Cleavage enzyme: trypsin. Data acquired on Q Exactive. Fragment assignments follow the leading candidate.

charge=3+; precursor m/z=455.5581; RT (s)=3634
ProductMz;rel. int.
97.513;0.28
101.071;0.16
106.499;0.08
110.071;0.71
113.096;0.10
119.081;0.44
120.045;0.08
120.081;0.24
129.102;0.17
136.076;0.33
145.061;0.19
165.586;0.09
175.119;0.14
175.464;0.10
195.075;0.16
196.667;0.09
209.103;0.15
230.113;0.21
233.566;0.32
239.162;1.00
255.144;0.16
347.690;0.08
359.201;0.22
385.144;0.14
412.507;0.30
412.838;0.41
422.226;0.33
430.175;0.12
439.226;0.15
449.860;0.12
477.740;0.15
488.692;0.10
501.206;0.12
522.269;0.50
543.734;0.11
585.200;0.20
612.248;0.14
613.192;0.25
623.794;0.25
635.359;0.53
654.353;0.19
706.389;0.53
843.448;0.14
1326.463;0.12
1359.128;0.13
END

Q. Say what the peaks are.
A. 175.119 y1 +R, 359.201 y3 +SP, 522.269 y4 +Y, 635.359 y5 +L, 706.389 y6 +A, 843.448 y7 +H, 422.226 y7 2+, 230.113 b2 +TQ, 255.144 y2-NH3, 477.740 y8-H2O 2+, 623.794 y10-NH3 2+, 430.175 internal-YEH, 501.206 internal-YEHA, 101.071 immonium Q, 110.071 immonium H, 136.076 immonium Y

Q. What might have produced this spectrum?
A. TQYEHALYSPR - 0.99